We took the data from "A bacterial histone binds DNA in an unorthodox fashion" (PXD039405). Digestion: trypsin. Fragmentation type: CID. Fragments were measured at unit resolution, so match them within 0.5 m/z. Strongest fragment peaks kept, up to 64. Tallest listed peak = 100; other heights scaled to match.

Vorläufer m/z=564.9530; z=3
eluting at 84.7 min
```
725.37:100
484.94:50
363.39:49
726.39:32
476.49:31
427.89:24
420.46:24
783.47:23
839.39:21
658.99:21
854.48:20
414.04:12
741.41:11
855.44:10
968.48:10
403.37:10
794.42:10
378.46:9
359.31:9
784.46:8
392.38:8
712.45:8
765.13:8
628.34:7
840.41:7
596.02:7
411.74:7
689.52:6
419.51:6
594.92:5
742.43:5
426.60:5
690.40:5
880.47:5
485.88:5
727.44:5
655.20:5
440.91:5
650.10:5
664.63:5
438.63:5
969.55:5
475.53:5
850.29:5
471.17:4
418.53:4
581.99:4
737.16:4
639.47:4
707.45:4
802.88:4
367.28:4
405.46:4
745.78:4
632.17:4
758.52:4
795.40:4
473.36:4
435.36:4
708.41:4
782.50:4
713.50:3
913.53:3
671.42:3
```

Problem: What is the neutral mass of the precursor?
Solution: Take the m/z, subtract 1.00728, multiply what remains by 3, and you get 1691.837 Da.

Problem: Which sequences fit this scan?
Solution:
- LGSHVAFAANPNFYGK	99%

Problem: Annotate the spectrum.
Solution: 725.37 [y6], 484.94 [b10(2+)], 363.39 [y6(2+)], 726.39 [y6+i], 427.89 [b9(2+)], 420.46 [y7(2+)], 783.47 [b8], 839.39 [y7], 854.48 [b9], 855.44 [b9+i], 968.48 [b10], 784.46 [b8+i], 392.38 [b8(2+)], 712.45 [b7], 628.34 [y5], 840.41 [y7+i], 969.55 [b10+i], 713.50 [b7+i]

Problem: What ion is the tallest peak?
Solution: You are looking at y6 at m/z 725.37, which corresponds to the last 6 residues (PNFYGK), charge 1+.

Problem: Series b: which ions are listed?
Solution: b7, b8, b9 and b10.